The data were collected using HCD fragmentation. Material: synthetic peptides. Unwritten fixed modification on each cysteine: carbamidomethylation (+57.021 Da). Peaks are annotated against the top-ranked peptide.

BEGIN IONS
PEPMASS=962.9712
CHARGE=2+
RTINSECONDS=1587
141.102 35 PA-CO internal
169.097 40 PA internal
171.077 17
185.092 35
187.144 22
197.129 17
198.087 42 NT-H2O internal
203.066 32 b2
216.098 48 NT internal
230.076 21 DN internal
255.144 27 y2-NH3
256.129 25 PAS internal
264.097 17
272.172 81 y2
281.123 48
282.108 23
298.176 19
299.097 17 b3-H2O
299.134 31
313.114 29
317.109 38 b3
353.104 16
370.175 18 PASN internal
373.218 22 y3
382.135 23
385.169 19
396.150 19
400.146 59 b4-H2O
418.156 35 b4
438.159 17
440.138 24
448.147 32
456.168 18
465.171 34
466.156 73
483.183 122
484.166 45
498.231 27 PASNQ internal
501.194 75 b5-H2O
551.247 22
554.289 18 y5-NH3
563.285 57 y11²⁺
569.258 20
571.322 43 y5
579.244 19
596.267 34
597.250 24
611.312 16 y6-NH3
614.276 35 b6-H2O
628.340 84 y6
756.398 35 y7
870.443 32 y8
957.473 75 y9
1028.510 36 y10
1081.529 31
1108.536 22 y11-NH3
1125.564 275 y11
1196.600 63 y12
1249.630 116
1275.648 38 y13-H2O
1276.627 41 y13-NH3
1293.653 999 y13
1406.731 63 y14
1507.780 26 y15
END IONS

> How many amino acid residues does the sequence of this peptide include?
It has 19 residues.

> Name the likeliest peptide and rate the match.
SDNTTLPAPASNQGPTTPR 0.99

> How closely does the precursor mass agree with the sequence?
The deviation from the calculated m/z of 962.9716 is -0.4 ppm.

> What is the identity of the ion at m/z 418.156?
The signal at m/z 418.156 corresponds to b4, namely the first 4 residues (SDNT), charge 1+.